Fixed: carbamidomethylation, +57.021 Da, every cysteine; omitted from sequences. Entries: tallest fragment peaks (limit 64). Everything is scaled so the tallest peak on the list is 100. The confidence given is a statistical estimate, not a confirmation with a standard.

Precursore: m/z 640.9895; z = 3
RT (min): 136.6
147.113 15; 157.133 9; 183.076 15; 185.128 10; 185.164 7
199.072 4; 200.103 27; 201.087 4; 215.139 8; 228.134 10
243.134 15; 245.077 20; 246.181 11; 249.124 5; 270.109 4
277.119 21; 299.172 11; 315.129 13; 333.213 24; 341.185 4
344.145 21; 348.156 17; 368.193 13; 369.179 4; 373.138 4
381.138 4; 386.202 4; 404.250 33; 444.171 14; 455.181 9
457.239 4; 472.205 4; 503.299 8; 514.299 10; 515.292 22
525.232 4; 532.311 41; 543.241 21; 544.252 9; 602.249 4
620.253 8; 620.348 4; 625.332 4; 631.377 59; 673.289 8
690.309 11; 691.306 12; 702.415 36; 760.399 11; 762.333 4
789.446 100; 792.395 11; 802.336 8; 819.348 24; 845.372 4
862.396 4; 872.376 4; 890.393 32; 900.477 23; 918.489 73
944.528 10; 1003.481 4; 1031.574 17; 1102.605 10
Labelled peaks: y1 = 147.113, y2 = 246.181, y3 = 333.213, y4 = 404.250, y5 = 532.311, y6 = 631.377, y7 = 702.415, y8 = 789.446, y9 = 918.489, y10 = 1031.574, y11 = 1102.605, b2 = 200.103, b3 = 315.129, b4 = 444.171, b5 = 543.241, b6 = 690.309, b7 = 819.348, b8 = 890.393, b9 = 1003.481, y5-H2O = 514.299, y9-H2O = 900.477, b2-NH3 = 183.076, b5-H2O = 525.232, b6-NH3 = 673.289, b8-H2O = 872.376, a8 = 862.396, internal AL-CO = 157.133, internal AL = 185.128, internal EA = 201.087, internal LE-CO = 215.139, internal VQ = 228.134, internal LE = 243.134, internal DE = 245.077, internal FE-CO = 249.124, internal FE = 277.119, internal AVQ = 299.172, internal DEV = 344.145, internal FEA = 348.156, internal QDE = 373.138, internal SAVQ = 386.202, internal QDEV = 472.205
Possible sequences:
#1 AQDEVFEALESAVQASVK (confidence 99%)
PTMs: none
Elemental formula: C83H133N21O31
Mass error: -0.5 ppm
Intensity explained: 82%
Taxon: Bdellovibrio bacteriovorus
Neutral mass: 1919.947 Da
Residues the ladder does not order: A1-Q2

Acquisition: Conditions of this sample: organism: Bdellovibrio bacteriovorus; material: cells; extract: whole cell extract; method: Q Exactive, HCD, 120 min gradient. Proteins were digested with trypsin. Fragment ions were generated by HCD.